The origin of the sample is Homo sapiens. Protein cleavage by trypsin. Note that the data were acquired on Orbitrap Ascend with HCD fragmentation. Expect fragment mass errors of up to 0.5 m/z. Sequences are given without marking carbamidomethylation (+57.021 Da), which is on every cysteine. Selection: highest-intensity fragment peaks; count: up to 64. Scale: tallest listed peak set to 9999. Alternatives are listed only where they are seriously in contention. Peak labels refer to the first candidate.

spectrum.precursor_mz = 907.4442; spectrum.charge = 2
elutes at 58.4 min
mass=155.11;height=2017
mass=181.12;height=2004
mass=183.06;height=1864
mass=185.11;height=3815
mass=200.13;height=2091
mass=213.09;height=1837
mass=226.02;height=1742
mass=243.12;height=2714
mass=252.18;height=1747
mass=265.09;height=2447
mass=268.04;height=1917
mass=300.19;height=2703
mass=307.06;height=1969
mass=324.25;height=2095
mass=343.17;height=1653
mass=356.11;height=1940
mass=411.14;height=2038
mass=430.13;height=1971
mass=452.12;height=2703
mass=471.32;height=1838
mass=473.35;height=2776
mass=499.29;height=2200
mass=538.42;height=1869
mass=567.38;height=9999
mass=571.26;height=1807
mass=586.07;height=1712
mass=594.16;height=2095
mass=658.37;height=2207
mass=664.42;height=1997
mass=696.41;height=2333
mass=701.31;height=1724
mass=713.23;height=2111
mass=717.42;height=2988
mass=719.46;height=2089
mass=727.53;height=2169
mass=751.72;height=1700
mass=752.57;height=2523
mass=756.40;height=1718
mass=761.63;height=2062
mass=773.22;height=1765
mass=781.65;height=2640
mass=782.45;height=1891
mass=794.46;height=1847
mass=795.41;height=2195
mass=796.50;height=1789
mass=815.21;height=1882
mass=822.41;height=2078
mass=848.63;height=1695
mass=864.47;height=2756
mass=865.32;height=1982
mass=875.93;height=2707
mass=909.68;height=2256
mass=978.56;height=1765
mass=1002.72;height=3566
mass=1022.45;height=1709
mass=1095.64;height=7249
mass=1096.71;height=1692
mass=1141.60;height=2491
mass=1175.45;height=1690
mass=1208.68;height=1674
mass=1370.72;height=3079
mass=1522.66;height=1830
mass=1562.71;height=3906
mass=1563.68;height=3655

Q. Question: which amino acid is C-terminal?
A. K = lysine.

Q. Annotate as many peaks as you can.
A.
- 155.11: y1
- 265.09: a2
- 567.38: y5
- 696.41: y6
- 701.31: b6-H2O
- 719.46: b6
- 761.63: y13^2+
- 795.41: y7
- 1095.64: y9
- 1096.71: y9 isotope
- 1208.68: y10

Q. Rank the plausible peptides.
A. EYAQNIWNVEPSDLK[+8.0142] [near certain]

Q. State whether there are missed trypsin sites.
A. No.